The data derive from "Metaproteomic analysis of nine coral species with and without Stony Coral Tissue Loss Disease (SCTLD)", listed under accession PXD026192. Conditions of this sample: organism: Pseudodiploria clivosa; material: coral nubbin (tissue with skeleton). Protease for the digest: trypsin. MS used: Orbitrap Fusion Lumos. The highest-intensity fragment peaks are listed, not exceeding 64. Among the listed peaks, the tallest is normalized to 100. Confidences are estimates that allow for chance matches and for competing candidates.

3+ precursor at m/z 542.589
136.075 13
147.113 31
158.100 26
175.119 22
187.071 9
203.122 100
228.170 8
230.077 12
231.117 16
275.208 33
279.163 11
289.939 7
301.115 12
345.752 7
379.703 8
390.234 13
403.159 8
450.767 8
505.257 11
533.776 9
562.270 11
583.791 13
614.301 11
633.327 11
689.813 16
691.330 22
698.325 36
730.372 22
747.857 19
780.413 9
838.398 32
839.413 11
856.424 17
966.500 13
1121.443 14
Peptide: MVNDAEKFADDDKK
Reliability: very strong
Alternative assignments: none
PTMs: none | Monoisotopic mass: 1624.7403 Da | Intensity explained: 63% | Cleavages seen: 10 of 13 | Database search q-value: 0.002 | Neutral mass: 1624.745 Da | Order taken from the database: N3-D4, A5-E6, A9-D10
Fragment annotation:
136.075 13 n/a
147.113 31 y1
158.100 26 n/a
175.119 22 n/a
187.071 9 internal DA
203.122 100 a2
228.170 8 n/a
230.077 12 internal ND
231.117 16 b2
275.208 33 y2
279.163 11 n/a
289.939 7 n/a
301.115 12 internal NDA
345.752 7 n/a
379.703 8 n/a
390.234 13 y3
403.159 8 n/a
450.767 8 n/a
505.257 11 y4
533.776 9 n/a
562.270 11 n/a
583.791 13 y10^2
614.301 11 n/a
633.327 11 n/a
689.813 16 y12-NH3^2
691.330 22 y6
698.325 36 y12^2
730.372 22 n/a
747.857 19 y13^2
780.413 9 n/a
838.398 32 y7
839.413 11 n/a
856.424 17 n/a
966.500 13 y8
1121.443 14 n/a